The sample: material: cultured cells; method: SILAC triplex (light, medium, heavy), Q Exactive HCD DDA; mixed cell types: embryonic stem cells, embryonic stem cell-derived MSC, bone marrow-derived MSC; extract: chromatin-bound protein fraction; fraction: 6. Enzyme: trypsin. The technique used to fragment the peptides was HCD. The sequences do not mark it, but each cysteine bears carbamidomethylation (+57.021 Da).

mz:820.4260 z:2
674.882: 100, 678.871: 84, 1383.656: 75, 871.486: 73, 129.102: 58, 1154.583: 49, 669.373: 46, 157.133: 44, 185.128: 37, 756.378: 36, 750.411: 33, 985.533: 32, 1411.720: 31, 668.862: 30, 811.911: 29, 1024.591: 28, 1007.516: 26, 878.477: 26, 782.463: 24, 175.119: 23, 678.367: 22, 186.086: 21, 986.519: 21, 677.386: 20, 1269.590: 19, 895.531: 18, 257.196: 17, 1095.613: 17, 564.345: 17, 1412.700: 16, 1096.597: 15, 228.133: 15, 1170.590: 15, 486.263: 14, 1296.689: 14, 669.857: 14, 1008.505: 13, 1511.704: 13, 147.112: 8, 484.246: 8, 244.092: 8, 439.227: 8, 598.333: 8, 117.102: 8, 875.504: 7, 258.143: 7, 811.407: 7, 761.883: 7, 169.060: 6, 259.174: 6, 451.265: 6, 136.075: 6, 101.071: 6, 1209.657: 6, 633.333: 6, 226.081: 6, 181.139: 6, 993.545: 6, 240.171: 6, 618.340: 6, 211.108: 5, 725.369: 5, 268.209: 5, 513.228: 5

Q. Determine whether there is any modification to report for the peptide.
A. Nope.

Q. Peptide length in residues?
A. Peptide length = 13 residues.

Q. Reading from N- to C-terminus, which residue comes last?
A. Residue: arginine (R).

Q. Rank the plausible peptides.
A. KKNDFEQGELYLR
Certainty: 0.99

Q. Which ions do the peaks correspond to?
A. y_1 = 175.119 | y_3 = 451.265 | y_4 = 564.345 | y_6 = 750.411 | y_7 = 878.477 | y_8 = 1007.516 | y_9 = 1154.583 | y_10 = 1269.590 | y_11 = 1383.656 | y_12++ = 756.378 | b_2 = 257.196 | b_4 = 486.263 | b_5 = 633.333 | b_2-NH3 = 240.171 | precursor-H2O++ = 811.407 | precursor-NH3++ = 811.911 | immonium Q = 101.071 | immonium Y = 136.075

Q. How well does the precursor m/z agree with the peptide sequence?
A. Since the calculated m/z is 820.4256, the error works out to +0.5 ppm.

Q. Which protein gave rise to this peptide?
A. Serine beta-lactamase-like protein LACTB, mitochondrial (LACTB, P83111), residues 283 to 295.

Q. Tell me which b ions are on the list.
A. b2, b4 and b5.